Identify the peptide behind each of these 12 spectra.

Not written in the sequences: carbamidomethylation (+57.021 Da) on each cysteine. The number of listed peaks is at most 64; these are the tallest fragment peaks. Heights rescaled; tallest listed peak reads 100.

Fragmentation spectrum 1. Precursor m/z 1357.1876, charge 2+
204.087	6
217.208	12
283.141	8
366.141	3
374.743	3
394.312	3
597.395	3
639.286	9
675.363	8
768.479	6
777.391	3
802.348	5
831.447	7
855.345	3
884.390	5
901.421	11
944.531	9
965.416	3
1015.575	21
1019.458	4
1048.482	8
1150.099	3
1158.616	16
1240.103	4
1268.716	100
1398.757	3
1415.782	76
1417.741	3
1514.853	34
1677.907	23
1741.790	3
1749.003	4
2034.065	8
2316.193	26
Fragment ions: PGQ internal at 283.14, y6 at 675.36, y8 at 831.45, y9 at 944.53, b9 at 965.42, y10 at 1015.58, y23-NH3²⁺ at 1150.10, y23²⁺ at 1158.62, y13 at 1268.72, y14-NH3 at 1398.76, y14 at 1415.78, y15 at 1514.85, y16 at 1677.91, y20 at 2034.07, y23 at 2316.19
Peptide call: SFYPGQGNNAYVFPGVALGVIACGVR
Match probability: 90%
Molecular formula: C124H185N33O34S

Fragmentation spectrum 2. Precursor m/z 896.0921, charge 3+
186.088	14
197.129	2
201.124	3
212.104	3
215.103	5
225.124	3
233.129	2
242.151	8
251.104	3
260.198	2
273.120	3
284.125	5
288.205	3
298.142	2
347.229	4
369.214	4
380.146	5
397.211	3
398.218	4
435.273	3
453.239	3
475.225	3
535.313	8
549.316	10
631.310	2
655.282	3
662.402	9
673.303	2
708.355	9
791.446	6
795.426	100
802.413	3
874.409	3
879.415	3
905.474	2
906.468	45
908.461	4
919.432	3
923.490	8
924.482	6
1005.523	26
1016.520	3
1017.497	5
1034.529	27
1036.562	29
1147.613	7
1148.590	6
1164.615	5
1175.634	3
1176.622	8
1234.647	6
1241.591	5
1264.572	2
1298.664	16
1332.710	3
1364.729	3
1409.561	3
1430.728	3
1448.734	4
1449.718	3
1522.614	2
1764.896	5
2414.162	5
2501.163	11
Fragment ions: b2 at 186.09, SL internal at 201.12, LQ internal at 242.15, YS internal at 251.10, y2 at 260.20, b3 at 273.12, y3 at 347.23, y7²⁺ at 398.22, y8-H2O²⁺ at 453.24, y5 at 535.31, y7 at 795.43, y8-H2O at 905.47, y8-NH3 at 906.47, y8 at 923.49, y9 at 1036.56, y10-NH3 at 1147.61, y10 at 1164.62, y12 at 1364.73, b13 at 1409.56, y21 at 2414.16, y22 at 2501.16
Peptide call: ANSDDGTYVHDFSLQLQPYSTSLK
Match probability: 90%
Molecular formula: C118H176N30O42

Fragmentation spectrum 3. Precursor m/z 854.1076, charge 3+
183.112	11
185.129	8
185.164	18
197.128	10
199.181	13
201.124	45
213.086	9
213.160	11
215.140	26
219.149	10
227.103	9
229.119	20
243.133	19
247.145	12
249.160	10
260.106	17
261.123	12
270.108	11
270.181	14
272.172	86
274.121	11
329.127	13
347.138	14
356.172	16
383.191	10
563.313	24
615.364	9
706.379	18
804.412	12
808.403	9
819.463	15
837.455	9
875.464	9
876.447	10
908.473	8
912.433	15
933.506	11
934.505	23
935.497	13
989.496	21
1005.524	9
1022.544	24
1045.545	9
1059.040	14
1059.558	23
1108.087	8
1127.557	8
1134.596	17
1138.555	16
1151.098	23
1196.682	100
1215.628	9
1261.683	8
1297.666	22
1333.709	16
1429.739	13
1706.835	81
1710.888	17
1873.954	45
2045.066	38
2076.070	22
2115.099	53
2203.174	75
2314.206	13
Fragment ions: b2 at 260.11, y2 at 272.17, b3-H2O at 329.13, b3 at 347.14, y5 at 615.36, y18²⁺ at 1022.54, y21²⁺ at 1151.10, y11 at 1196.68, y15 at 1710.89, y16 at 1873.95, y19 at 2115.10
Peptide call: VCSVAGIYFTEHPGQVSIFPVPR
Match probability: 90%
Molecular formula: C118H178N30O32S

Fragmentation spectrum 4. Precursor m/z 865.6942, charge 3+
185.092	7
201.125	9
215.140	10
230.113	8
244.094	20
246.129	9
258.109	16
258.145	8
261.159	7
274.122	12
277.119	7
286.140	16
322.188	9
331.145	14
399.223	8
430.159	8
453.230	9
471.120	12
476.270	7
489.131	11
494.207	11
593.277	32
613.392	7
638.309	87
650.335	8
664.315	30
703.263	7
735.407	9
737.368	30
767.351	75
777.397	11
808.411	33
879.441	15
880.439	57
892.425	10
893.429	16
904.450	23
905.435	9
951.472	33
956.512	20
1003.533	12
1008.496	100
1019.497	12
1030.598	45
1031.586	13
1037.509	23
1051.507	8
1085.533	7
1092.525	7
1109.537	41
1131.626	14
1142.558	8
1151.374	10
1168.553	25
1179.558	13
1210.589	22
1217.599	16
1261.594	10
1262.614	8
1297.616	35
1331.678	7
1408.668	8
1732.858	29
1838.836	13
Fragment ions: TGA internal at 230.11, b2 at 244.09, y2 at 322.19, b4 at 430.16, y3 at 453.23, y5 at 638.31, y6 at 767.35, y7 at 880.44, y8 at 951.47, y9 at 1008.50, y10-NH3 at 1092.53, y10 at 1109.54, b10 at 1151.37, y11 at 1210.59, y12 at 1297.62
Peptide call: DQGECGSCWAFSTTGALEGQMFR
Match probability: 99%
Molecular formula: C108H159N31O38S3

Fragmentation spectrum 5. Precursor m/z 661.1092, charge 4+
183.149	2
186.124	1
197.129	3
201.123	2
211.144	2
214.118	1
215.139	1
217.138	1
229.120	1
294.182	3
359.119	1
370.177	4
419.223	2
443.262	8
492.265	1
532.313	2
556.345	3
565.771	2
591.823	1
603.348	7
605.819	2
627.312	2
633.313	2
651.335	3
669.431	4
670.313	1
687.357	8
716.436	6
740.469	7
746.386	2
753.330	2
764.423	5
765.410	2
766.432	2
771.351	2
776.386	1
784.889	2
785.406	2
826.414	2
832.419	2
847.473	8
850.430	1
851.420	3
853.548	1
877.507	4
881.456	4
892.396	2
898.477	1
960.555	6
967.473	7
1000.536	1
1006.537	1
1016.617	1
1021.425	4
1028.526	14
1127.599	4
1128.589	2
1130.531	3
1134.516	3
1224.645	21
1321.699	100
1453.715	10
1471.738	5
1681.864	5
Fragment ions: y2-NH3 at 201.12, QDD internal at 359.12, y4 at 419.22, b10-NH3²⁺ at 492.27, y5 at 532.31, y6 at 603.35, y7 at 716.44, b15-NH3²⁺ at 776.39, b15²⁺ at 784.89, b16-H2O²⁺ at 832.42, y8 at 847.47, y9 at 960.56, b10 at 1000.54, b12-NH3 at 1224.65, b14-H2O at 1453.72, b14 at 1471.74, b16 at 1681.86
Peptide call: QVGHHIGALSIQDDPLLMLALNSAK
Match probability: 90%
Molecular formula: C116H193N33O35S

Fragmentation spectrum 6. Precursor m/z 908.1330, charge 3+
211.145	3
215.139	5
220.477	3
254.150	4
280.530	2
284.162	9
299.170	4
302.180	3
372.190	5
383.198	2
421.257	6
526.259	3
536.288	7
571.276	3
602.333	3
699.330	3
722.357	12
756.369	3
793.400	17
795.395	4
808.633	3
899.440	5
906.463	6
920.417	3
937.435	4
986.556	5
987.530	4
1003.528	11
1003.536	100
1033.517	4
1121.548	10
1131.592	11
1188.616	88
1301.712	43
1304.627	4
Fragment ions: PL internal at 211.15, TI internal at 215.14, IGQ internal at 299.17, ASNV internal at 372.19, y3 at 421.26, y4 at 536.29, b7-H2O at 699.33, y5 at 722.36, y6 at 793.40, b9 at 937.44, y18²⁺ at 1003.53, y8 at 1003.54, b11 at 1121.55, y9 at 1131.59, y10 at 1188.62, y11 at 1301.71, b13-H2O at 1304.63
Peptide call: QDATSTIGYIASNVIGQPLAWDFVR
Match probability: 90%
Molecular formula: C123H188N32O38

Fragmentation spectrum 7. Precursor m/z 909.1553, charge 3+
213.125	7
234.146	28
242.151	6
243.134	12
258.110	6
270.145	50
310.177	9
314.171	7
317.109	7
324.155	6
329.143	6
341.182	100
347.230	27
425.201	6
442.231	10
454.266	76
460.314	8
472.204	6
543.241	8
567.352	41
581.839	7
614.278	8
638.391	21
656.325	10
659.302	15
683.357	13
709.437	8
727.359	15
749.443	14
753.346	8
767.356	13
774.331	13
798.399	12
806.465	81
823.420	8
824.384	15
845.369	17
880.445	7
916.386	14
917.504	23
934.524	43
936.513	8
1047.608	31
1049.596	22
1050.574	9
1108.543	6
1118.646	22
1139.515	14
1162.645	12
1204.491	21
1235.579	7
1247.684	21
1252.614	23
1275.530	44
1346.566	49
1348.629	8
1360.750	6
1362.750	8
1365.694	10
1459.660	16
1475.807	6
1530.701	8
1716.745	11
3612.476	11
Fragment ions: y2 at 234.15, ELA internal at 314.17, b3 at 317.11, PPE internal at 324.16, y3 at 347.23, EALQ internal at 442.23, y4 at 460.31, y7 at 749.44, b7 at 753.35, y8 at 806.47, b8 at 824.38, y9-NH3 at 917.50, y9 at 934.52, y10 at 1047.61, y11 at 1118.65, b11 at 1139.52, b12-NH3 at 1235.58, y12 at 1247.68, b12 at 1252.61, b13 at 1365.69
Peptide call: DSNPPELASLDLLLEALQGSTTIISK
Match probability: 99%
Molecular formula: C119H201N29O43

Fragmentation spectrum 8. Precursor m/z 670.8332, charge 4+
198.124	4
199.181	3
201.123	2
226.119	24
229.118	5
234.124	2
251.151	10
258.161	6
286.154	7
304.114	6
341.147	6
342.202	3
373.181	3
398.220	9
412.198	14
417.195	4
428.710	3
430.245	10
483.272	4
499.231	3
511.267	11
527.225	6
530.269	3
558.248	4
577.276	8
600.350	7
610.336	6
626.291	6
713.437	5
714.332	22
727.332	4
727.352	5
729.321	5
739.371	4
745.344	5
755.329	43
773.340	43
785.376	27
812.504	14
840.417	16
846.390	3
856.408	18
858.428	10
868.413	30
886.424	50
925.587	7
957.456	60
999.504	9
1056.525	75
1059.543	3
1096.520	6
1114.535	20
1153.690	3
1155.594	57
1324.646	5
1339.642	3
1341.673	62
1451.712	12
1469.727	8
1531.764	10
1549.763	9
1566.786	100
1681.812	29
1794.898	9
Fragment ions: PQ-CO internal at 198.12, VT internal at 201.12, PQ internal at 226.12, ID internal at 229.12, b2 at 251.15, y2-H2O at 286.15, DPQ internal at 341.15, LID internal at 342.20, b3 at 398.22, PQW internal at 412.20, y7²⁺ at 428.71, PQWV internal at 511.27, DPQW internal at 527.23, b4 at 558.25, y4 at 577.28, PQWVV internal at 610.34, y5 at 714.33, a7 at 745.34, b7-H2O at 755.33, b7 at 773.34, y6 at 785.38, y7 at 856.41, a8 at 858.43, b8-H2O at 868.41, b8 at 886.42, y8 at 957.46, b9 at 999.50, y9 at 1056.53, b10-H2O at 1096.52, b10 at 1114.54, y10 at 1155.59, y11-NH3 at 1324.65, b12 at 1339.64, y11 at 1341.67, y12-H2O at 1451.71, y12 at 1469.73, y13-NH3 at 1549.76, y13 at 1566.79, y14 at 1681.81, y15 at 1794.90
Peptide call: IHFCGGTLIDPQWVVTAAHCLER
Match probability: 99%
Molecular formula: C119H182N34O33S2

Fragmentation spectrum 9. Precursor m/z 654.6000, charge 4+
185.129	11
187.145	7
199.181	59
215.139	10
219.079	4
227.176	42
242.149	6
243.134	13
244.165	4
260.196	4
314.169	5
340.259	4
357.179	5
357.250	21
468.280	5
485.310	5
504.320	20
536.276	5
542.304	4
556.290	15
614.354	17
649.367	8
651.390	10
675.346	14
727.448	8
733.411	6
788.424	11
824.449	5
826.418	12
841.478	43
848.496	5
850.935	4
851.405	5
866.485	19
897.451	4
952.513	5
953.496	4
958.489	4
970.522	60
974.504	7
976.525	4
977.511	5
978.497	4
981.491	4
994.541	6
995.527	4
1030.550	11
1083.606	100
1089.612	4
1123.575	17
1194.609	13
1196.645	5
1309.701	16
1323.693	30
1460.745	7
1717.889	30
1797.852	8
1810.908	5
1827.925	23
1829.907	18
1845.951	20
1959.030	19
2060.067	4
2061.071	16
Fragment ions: b3 at 242.15, y7 at 733.41, y16-NH3²⁺ at 850.94, y19²⁺ at 1030.55, y12 at 1323.69, y13 at 1460.75, y16 at 1717.89, y17-H2O at 1827.93, y17 at 1845.95, y18 at 1959.03, y19 at 2060.07
Peptide call: AGLGSGLTLQGTVHPELNHSGELTVK
Match probability: 90%
Molecular formula: C113H187N33O38

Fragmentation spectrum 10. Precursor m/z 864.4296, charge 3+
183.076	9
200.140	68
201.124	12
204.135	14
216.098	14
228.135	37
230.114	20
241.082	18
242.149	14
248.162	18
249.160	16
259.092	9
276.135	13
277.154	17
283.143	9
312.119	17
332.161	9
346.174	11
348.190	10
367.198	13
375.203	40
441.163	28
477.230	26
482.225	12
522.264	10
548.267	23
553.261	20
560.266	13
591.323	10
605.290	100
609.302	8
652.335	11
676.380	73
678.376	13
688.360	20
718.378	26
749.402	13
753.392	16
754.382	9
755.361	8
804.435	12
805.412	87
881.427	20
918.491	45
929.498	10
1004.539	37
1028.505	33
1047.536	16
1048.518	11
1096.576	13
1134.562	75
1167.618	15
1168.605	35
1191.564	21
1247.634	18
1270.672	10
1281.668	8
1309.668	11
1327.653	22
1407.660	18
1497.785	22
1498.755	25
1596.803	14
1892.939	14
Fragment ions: a2 at 200.14, LS internal at 201.12, b2 at 228.14, y5-H2O²⁺ at 230.11, LGA internal at 242.15, y2 at 248.16, FSP internal at 332.16, b3 at 375.20, y5 at 477.23, b4 at 522.26, y6 at 548.27, y7 at 605.29, b5 at 609.30, y8 at 718.38, y9 at 805.41, y10 at 918.49, y11 at 1047.54, y12 at 1134.56, y13 at 1247.63
Peptide call: NIFFSPFSVSM[Oxidation]ALSELSLGAGGDTK
Match probability: 99%
Molecular formula: C116H179N27O38S

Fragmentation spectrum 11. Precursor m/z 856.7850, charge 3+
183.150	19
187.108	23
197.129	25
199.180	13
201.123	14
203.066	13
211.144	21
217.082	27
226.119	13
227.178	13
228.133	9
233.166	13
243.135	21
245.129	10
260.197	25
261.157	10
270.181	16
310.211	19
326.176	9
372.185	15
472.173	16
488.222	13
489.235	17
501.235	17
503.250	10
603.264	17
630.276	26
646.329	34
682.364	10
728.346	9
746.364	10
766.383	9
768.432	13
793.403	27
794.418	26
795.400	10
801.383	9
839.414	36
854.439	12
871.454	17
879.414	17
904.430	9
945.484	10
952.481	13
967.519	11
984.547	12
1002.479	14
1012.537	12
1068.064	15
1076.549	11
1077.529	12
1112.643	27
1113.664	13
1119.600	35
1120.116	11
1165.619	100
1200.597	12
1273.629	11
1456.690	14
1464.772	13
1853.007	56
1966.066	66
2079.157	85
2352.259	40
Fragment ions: b2 at 217.08, y2 at 260.20, b5-H2O at 472.17, b6 at 603.26, b9-H2O at 967.52, y10 at 1112.64, b14 at 1456.69, y17 at 1853.01, y18 at 1966.07, y19 at 2079.16, y22 at 2352.26
Peptide call: SEDSALIIRPDSGDPAETLLEVIK
Match probability: 90%
Molecular formula: C111H186N28O41

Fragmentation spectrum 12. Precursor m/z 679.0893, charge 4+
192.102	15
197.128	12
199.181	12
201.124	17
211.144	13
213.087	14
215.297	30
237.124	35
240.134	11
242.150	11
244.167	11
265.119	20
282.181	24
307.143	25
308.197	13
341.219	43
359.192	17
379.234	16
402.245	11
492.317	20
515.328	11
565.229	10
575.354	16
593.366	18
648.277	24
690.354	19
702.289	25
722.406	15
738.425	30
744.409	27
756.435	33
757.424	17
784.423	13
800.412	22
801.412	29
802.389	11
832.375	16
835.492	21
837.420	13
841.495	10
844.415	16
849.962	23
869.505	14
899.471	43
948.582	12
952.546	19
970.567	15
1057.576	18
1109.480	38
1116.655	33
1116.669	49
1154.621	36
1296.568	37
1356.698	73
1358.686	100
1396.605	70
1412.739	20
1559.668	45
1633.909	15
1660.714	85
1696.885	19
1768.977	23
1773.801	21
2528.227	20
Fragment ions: b3 at 282.18, y2 at 307.14, PPL internal at 308.20, b4 at 379.23, b5 at 492.32, y4 at 565.23, PPLALT internal at 593.37, y10²⁺ at 648.28, y5 at 702.29, y9 at 1109.48, y11 at 1396.61, y12 at 1559.67, y13 at 1660.71, y14 at 1773.80
Peptide call: IAPPLALTYLTYTWGNHVHEECK
Match probability: 98%
Molecular formula: C125H185N31O35S

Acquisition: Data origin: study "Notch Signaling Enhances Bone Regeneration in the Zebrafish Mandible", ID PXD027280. The sample was sourced from Danio rerio. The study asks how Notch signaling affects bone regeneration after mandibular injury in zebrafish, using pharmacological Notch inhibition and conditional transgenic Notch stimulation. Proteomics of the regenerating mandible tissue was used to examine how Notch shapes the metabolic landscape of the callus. Digest: trypsin. Instrument | Q Exactive HF. Multiply charged fragments may be listed at their singly charged m/z, since the data were charge-deconvoluted.